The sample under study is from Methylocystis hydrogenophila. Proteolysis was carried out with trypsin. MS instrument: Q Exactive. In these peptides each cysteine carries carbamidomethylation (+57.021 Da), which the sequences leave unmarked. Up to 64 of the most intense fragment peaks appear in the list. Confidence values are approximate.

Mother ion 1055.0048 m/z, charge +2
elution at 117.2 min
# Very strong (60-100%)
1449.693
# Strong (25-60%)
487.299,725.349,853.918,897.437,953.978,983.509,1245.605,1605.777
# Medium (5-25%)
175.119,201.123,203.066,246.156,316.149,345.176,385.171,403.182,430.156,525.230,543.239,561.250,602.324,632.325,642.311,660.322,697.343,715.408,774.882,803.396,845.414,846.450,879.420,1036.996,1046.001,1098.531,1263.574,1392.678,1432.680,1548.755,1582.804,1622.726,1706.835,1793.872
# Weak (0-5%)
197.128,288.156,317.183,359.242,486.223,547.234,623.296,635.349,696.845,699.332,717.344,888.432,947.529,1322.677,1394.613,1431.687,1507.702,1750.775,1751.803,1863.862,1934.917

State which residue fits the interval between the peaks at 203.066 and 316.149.
A gap of 113.083 fits leucine or isoleucine (L/I), residue mass 113.084.

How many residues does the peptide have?
Residues: 19.

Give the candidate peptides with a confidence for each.
SDISTGVGFFDHMLDQIAR
Reliability: high, 99%

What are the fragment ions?
1449.693 y12 | 1245.605 y10 | 487.299 y4 | 983.509 y8 | 953.978 y17^2 | 897.437 y16^2 | 725.349 y12^2 | 1605.777 y14 | 853.918 y15^2 | 1098.531 y9 | 803.396 y14^2 | 1392.678 y11 | 846.450 y7 | 715.408 y6 | 1046.001 parent-18^2 | 175.119 y1 | 1622.726 b15 | 1706.835 y15 | 602.324 y5 | 774.882 y13^2 | 316.149 b3 | 543.239 b6-18 | 1548.755 y13 | 1793.872 y16 | 561.250 b6 | 246.156 y2 | 403.182 b4 | 345.176 internal-STGV | 1263.574 b12 | 660.322 b7 | 845.414 y15-17^2 | 201.123 internal-IS | 632.325 a7 | 385.171 b4-18 | 642.311 b7-18 | 203.066 b2 | 1432.680 y12-17 | 697.343 y11^2 M+1 | 1934.917 b18 | 717.344 b8 | 888.432 y16-18^2 | 486.223 b5-18 | 1507.702 b14 | 359.242 y3 | 1750.775 b16 | 1394.613 b13 | 547.234 internal-FFDH | 623.296 y10^2 | 696.845 y11^2 | 699.332 b8-18 | 1431.687 y12-18 | 1863.862 b17 | 288.156 a3